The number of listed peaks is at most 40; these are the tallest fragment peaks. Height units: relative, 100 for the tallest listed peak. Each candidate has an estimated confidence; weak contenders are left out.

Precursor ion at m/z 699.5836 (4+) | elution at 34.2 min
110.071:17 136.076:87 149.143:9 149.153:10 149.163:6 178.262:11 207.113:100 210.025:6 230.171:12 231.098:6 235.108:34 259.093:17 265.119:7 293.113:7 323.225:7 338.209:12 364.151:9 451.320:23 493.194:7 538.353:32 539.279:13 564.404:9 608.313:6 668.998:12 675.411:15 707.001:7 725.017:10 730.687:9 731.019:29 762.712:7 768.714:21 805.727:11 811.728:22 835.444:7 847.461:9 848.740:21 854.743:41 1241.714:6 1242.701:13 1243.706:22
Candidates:
  AYEEIADEERFEVHTEGDHSK[TMTpro] | 99%
Modifications: a TMTpro tag on K21 | Molecular formula: C114[13C]7H180N30[15N]2O44 | Mass error: +1.7 ppm | Species: Mus musculus | Precursor neutral mass: 2794.305 Da | Residues the ladder does not order: A1-Y2, D7-H14, T15-E16, G17-D18
Assigned peaks: 110.071 Imm-H, 136.076 Imm-Y, 207.113 a2, 231.098 internal-TE, 235.108 b2, 259.093 internal-EE, 265.119 internal-YE-CO, 293.113 internal-YE, 338.209 y3²⁺, 364.151 b3, 451.320 y1, 493.194 b4, 538.353 y2, 539.279 y7²⁺, 675.411 y3, 707.001 y15³⁺, 730.687 y16³⁺, 847.461 y5

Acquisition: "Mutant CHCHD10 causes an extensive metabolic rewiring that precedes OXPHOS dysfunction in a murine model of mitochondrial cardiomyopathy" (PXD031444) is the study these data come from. The sample was obtained from Mus musculus. Sample conditions: material: heart. Protease for the digest: trypsin. Setup: Orbitrap Fusion Lumos, HCD.